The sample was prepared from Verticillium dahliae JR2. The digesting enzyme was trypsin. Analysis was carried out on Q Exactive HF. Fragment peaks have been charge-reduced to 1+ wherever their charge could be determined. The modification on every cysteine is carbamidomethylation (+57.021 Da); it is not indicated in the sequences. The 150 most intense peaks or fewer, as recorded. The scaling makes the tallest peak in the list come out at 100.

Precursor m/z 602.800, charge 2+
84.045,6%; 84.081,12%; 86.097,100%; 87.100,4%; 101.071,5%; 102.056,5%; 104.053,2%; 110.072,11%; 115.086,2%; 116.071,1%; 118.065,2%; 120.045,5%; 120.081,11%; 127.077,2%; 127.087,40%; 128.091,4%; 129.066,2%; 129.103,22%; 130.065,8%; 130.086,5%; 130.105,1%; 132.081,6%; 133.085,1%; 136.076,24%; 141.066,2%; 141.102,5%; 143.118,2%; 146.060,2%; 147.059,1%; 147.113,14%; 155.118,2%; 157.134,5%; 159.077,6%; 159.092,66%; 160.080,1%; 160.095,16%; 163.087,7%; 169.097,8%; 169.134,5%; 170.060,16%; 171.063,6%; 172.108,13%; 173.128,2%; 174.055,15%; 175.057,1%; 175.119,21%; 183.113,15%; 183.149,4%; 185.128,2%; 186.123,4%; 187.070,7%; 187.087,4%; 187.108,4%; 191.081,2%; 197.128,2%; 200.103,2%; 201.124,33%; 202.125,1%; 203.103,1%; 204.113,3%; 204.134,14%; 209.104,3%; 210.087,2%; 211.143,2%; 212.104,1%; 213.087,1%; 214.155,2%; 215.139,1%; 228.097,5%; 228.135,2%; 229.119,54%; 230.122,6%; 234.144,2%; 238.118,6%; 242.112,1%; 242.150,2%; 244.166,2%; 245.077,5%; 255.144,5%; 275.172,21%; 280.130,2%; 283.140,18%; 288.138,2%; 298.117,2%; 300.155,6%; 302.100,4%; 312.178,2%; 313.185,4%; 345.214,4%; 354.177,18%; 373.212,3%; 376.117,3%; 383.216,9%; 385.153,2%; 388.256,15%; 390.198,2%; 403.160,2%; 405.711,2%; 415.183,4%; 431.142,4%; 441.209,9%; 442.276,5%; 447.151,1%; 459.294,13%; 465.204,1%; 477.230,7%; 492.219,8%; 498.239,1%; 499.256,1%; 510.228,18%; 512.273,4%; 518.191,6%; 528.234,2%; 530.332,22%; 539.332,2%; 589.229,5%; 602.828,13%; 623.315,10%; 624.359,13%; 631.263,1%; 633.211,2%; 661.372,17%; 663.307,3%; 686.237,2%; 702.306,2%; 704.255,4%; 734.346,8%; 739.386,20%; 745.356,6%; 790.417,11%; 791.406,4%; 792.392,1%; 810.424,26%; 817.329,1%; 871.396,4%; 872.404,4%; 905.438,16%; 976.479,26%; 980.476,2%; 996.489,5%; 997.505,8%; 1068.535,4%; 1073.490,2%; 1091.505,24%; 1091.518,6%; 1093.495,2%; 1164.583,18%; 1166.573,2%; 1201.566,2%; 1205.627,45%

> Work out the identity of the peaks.
147.113 (y1); 204.134 (y2); 275.172 (y3); 388.256 (y4); 459.294 (y5); 530.332 (y6); 661.372 (y7); 790.417 (y8); 905.438 (y9); 976.479 (y10); 1091.505 (y11); 229.119 (b2); 300.155 (b3); 415.183 (b4); 129.103 (y1-H2O); 130.086 (y1-NH3); 186.123 (y2-H2O); 187.108 (y2-NH3); 1073.490 (y11-H2O); 201.124 (a2); 242.150 (int LAG); 302.100 (int DAD); 376.117 (int DEM); 431.142 (int DADE); 84.045 (imm E-H2O); 84.081 (imm K-NH3); 86.097 (imm L/I); 102.056 (imm E); 104.053 (imm M); 87.100 (imm L/I iso1); 130.105 (y1-H2O iso1); 202.125 (a2 iso1); 230.122 (b2 iso1)

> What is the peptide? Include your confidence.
{"IDADEMAALAGK": 0.99}

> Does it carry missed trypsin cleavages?
No missed cleavages.

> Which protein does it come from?
J domain-containing protein (BJF96_g3646, A0A2J8DTF0), residues 397 to 408.

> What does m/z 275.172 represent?
What appears at m/z 275.172 is y3, namely the last 3 residues (AGK), charge 1+.

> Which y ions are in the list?
y1, y2, y3, y4, y5, y6, y7, y8, y9, y10 and y11.